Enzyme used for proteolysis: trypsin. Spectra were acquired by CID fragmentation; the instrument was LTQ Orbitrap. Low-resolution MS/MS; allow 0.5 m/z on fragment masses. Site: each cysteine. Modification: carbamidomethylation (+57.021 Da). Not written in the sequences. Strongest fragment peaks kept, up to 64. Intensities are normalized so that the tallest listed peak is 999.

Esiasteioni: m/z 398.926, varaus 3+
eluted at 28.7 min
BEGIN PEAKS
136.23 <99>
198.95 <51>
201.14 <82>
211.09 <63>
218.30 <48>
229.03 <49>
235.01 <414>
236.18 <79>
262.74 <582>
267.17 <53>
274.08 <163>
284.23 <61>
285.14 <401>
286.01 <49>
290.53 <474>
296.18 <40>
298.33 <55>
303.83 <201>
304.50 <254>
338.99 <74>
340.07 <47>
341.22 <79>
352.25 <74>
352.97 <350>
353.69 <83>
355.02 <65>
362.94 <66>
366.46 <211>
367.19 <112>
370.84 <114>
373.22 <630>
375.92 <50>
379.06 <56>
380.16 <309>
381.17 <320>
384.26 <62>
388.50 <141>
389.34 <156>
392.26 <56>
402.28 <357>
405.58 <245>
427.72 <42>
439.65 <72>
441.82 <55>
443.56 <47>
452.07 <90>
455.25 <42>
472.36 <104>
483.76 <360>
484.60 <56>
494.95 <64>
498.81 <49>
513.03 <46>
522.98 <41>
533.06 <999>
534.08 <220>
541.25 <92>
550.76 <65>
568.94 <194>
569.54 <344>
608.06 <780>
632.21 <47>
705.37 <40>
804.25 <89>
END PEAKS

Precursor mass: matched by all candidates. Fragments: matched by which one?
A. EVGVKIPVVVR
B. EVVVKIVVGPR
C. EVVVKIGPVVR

EVGVKIPVVVR, candidate A.

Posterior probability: 0.99
Assignments: a2 at 201.14 | b2-H2O at 211.09 | b2 at 229.03 | y2 at 274.08 | y5++ at 285.14 | b7-NH3++ or b7-H2O++ at 353.69 | b4-H2O at 367.19 | y3 at 373.22 | y7++ at 405.58 | y4 at 472.36 | y9++ at 483.76 | y10++ at 533.06 | y5 at 569.54